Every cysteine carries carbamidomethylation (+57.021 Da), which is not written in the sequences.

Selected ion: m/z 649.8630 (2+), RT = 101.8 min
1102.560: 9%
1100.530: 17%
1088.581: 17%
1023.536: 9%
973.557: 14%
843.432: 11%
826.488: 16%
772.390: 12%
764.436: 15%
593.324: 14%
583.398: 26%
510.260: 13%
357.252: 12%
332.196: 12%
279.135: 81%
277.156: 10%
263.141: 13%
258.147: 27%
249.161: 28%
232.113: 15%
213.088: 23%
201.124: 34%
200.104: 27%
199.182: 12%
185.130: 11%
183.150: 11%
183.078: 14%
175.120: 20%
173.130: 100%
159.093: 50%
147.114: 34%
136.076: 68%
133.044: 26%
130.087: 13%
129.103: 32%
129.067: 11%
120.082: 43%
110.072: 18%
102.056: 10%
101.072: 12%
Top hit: LPDFNEPVVLR
How sure: 99%
Next best: none
Mods: none
Formula: C60H95N15O17
Theoretical neutral mass: 1297.7030 Da
Share of listed intensity explained: 18%
Bond coverage: 6 of 10
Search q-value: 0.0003
Taxon: Candida albicans
Measured neutral mass: 1297.711 Da
Ion assignments: 175.120 -> y1 +R; 583.398 -> y5; 826.488 -> y7 +NE; 973.557 -> y8 +F; 1088.581 -> y9 +D; 593.324 -> y10^2 +P; 183.150 -> a2; 102.056 -> immonium E; 120.082 -> immonium F
Looks chimeric with: SLGAEAYVDFTK, charge 2, m/z 650.83; its peaks: 147.114 -> y1; 201.124 -> b2; 258.147 -> b3; 510.260 -> y4; 772.390 -> y6; 843.432 -> y7; 1100.530 -> y10

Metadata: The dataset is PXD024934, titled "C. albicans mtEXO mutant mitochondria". Sample source (organism): Candida albicans. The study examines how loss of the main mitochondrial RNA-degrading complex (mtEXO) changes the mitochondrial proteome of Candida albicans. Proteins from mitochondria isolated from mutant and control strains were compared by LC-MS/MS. Recorded for this sample: material: isolated mitochondria; extract: FASP trypsin digest. Cleaved with trypsin. Acquired on LTQ Orbitrap Elite with HCD.